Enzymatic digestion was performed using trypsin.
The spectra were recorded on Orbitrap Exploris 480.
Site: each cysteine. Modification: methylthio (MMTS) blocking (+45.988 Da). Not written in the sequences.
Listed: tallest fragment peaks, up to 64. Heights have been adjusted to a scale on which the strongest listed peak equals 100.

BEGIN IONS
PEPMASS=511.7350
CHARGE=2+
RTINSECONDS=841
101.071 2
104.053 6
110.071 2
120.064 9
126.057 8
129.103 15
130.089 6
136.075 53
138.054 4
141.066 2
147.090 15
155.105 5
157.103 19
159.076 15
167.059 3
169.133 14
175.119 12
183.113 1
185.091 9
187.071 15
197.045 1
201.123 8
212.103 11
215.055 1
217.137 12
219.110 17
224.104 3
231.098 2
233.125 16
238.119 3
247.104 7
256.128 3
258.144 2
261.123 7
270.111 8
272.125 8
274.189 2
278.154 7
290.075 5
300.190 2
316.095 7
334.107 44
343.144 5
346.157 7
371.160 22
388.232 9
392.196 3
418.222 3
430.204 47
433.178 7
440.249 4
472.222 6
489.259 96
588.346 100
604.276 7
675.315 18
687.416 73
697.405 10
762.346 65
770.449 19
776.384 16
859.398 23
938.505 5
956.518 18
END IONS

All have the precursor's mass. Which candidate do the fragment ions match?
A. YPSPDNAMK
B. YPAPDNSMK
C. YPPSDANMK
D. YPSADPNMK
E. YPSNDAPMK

D = YPSADPNMK.

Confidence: 99%
Peak identities: 104.053 [Imm-M], 129.103 [y1-18], 130.089 [y1-17], 136.075 [Imm-Y], 233.125 [a2], 238.119 [int. PSA-18], 256.128 [int. PSA], 261.123 [b2], 278.154 [y2], 343.144 [int. PNM], 371.160 [int. PSAD], 392.196 [y3], 430.204 [y8(2+)], 472.222 [y4-17], 604.276 [y5], 675.315 [y6], 762.346 [y7], 859.398 [y8]